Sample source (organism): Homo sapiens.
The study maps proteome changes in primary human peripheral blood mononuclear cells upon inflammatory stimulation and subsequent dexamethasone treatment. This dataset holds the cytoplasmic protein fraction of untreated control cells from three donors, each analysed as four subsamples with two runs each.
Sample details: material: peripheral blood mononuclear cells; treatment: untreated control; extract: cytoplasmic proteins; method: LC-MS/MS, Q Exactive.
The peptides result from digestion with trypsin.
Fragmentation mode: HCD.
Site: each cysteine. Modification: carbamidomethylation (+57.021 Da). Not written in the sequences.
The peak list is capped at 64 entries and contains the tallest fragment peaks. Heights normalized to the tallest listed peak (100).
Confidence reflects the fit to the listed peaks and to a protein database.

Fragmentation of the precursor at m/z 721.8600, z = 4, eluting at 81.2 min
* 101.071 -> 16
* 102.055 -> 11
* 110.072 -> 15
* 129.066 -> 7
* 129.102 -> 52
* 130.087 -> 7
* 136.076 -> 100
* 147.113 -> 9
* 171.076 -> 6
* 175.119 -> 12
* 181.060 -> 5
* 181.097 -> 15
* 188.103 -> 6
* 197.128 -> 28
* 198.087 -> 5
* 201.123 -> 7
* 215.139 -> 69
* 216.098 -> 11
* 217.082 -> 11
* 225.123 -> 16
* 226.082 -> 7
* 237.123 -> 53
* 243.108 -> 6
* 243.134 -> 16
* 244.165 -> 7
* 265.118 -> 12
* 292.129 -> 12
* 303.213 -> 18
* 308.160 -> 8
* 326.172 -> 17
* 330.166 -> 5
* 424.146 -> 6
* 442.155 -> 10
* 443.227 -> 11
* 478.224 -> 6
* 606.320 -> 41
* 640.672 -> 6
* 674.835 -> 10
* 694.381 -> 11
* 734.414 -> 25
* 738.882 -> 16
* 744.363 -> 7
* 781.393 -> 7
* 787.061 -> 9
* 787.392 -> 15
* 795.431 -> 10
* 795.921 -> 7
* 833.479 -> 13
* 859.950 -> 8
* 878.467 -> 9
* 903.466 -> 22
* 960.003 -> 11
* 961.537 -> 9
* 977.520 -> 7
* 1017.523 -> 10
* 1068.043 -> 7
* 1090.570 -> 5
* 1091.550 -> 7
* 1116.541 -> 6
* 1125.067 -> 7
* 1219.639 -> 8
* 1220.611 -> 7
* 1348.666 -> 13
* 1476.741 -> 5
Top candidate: ELTYQNTDLSEIKEEEQVKSTDRK picked at isotope +1
Certainty: 85%
Mods: none; Formula: C121H199N33O48; Matched intensity: 75%; Protein's organism: Homo sapiens
Annotation: immonium Q 101.071; a1 102.055; y1-H2O 129.102; y1-NH3 130.087; immonium Y 136.076; y1 147.113; internal NT-CO 188.103; internal NT-H2O 198.087; internal LS 201.123; a2 215.139; internal NT 216.098; internal TD 217.082; b2-H2O 225.123; internal TY-CO 237.123; internal QN 243.108; b2 243.134; internal TY 265.118; internal YQ 292.129; y2 303.213; b3-H2O 326.172; internal TDL 330.166; y5 606.320; y11++ 674.835; y6 734.414; y12++ 738.882; y13++ 795.431; y7 833.479; y14++ 859.950; y15++ 903.466; y16++ 960.003; y8 961.537; y17++ 1017.523; y18++ 1068.043; y9 1090.570; y19-NH3++ 1116.541; y19++ 1125.067; y10 1219.639; y11 1348.666; y12 1476.741